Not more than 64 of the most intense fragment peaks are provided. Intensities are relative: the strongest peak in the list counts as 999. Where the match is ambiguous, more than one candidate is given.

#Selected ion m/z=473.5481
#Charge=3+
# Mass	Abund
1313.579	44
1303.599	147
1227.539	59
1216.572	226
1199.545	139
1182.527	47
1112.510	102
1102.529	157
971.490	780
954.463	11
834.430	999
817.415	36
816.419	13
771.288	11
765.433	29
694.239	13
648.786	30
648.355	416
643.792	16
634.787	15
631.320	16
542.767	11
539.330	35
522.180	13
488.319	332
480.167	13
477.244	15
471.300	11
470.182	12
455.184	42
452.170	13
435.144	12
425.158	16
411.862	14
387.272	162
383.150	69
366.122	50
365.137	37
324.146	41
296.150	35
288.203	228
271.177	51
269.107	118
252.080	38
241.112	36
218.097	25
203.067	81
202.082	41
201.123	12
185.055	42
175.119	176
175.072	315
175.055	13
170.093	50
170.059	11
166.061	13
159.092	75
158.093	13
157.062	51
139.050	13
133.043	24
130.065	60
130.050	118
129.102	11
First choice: DSNMHWC(+57.02)TVLR (confident)
PTMs: carbamidomethylation on C7 | Intensity explained: 83% | Cleavages seen: 10 of 10 | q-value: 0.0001 | Measured neutral mass: 1417.622 Da | Stretches of unproven order: none
Assignments: 175.119 = y1, 288.203 = y2, 387.272 = y3, 488.319 = y4, 648.355 = y5, 834.430 = y6, 971.490 = y7, 1102.529 = y8, 1216.572 = y9, 1303.599 = y10, 203.067 = b2, 771.288 = b6, 158.093 = y1-NH3, 271.177 = y2-NH3, 631.320 = y5-NH3, 816.419 = y6-H2O, 954.463 = y7-NH3, 477.244 = y7-H2O++, 542.767 = y8-H2O++, 1199.545 = y9-NH3, 643.792 = y10-NH3++, 185.055 = b2-H2O, 175.072 = a2, 201.123 = internal TV, 202.082 = internal SN, 241.112 = internal MH-CO, 269.107 = internal MH, 296.150 = internal HW-CO, 324.146 = internal HW, 383.150 = internal NMH, 455.184 = internal MHW, 470.182 = internal SNMH, 133.043 = immonium C(cam), 159.092 = immonium W

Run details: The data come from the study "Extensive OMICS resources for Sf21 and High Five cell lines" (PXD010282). Species listed for the study: Spodoptera frugiperda and Trichoplusia ni. The sample: strain: High Five; material: cells; extract: tryptic peptides, high pH reversed-phase prefractionated; method: MaxQuant Andromeda peak list, HCD FTMS. Peptides were generated by digestion with trypsin. Processing: isotope clusters collapsed and converted to charge 1; other peaks left as measured.